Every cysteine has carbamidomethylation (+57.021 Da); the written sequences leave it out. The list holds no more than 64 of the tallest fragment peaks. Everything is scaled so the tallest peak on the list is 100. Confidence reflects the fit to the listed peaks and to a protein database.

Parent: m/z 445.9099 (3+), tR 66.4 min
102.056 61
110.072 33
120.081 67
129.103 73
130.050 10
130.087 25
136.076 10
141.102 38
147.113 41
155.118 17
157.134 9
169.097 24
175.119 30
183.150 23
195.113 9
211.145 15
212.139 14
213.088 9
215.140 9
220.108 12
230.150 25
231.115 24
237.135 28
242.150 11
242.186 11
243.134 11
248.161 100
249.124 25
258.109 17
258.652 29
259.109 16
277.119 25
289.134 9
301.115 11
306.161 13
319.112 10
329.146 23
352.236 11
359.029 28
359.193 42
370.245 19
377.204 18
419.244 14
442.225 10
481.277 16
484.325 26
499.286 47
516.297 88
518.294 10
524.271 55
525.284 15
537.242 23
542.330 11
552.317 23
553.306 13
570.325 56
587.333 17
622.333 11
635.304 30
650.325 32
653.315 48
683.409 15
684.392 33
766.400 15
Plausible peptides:
1. KLQEALEFETK, 99%
PTMs: none
Molecular formula: C60H98N14O20
Theoretical neutral mass: 1334.7082 Da
Precursor error: -0.2 ppm
Share of listed intensity explained: 58%
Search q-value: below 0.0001
Protein match: Dachshund homolog 1 (DACH1, Q9UI36)
Protein's organism: Homo sapiens
Neutral mass: 1334.708 Da
Fragment assignments: 102.056 (Imm-E), 120.081 (Imm-F), 129.103 (y1-18), 130.087 (y1-17), 147.113 (y1), 215.140 (int LE-28), 230.150 (y2-18), 242.150 (int LQ), 242.186 (b2), 243.134 (int LE), 248.161 (y2), 249.124 (int EF-28), 258.109 (int QE), 259.109 (int EF-18), 277.119 (int EF), 329.146 (int QEA), 352.236 (b3-18), 359.193 (y3-18), 370.245 (b3), 377.204 (y3), 481.277 (b4-18), 499.286 (b4), 524.271 (y4), 542.330 (a5), 552.317 (b5-18), 570.325 (b5), 635.304 (y5-18), 653.315 (y5), 683.409 (b6), 766.400 (y6)

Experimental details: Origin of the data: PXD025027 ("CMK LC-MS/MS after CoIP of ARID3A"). The origin of the sample is Homo sapiens. Experimental condition: strain: CMK; health: myeloid leukemia of Down syndrome (cell line); extract: anti-ARID3A pull-down. Proteins were subjected to digestion with trypsin. Peptides were fragmented with HCD and the spectra were recorded on Q Exactive HF.